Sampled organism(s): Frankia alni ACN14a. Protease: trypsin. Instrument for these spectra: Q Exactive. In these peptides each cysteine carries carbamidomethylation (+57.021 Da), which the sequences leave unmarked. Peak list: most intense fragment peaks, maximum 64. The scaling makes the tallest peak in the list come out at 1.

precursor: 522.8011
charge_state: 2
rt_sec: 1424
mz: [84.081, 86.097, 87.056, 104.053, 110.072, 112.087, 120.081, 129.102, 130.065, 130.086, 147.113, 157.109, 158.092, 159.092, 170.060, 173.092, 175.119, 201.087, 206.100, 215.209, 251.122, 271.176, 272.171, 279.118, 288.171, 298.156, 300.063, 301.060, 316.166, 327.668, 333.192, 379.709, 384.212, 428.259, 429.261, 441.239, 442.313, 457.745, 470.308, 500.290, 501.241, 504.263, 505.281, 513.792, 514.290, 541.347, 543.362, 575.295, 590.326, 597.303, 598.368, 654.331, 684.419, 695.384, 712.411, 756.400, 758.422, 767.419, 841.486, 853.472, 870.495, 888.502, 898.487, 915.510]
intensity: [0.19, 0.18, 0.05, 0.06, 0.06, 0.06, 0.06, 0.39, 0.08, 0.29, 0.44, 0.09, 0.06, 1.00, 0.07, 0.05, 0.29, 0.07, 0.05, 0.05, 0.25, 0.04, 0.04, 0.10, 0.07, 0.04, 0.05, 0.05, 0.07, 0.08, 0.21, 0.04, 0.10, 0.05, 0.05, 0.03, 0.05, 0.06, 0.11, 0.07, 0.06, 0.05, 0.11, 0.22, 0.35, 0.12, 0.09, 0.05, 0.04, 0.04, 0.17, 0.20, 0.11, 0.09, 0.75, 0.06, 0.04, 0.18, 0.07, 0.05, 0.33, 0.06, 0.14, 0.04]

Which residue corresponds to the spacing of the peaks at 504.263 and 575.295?
The residue matching the gap of 71.032 is alanine (A), residue mass 71.037.

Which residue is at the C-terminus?
It is lysine (K).

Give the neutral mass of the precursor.
That works out to 1043.588 Da: (m/z − 1.00728) × 2.

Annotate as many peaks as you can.
147.113	y1
333.192	y2
504.263	y4
575.295	y5
888.502	y8
470.308	b4
541.347	b5
271.176	b5^2
598.368	b6
712.411	b7
898.487	b8
129.102	y1-H2O
130.086	y1-NH3
316.166	y2-NH3
695.384	b7-NH3
441.239	b8-NH3^2
442.313	a4
684.419	a7
870.495	a8
513.792	prec-H2O^2
514.290	prec-NH3^2
84.081	imm K-NH3
86.097	imm L/I
87.056	imm N
112.087	imm R-NH3
159.092	imm W

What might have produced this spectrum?
1. RTLVAGNWK | very strong

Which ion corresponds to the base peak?
m/z 159.092 is due to imm W, that is, the immonium ion of tryptophan.

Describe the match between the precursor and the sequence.
Computed m/z 522.8011, giving 0.0 ppm error.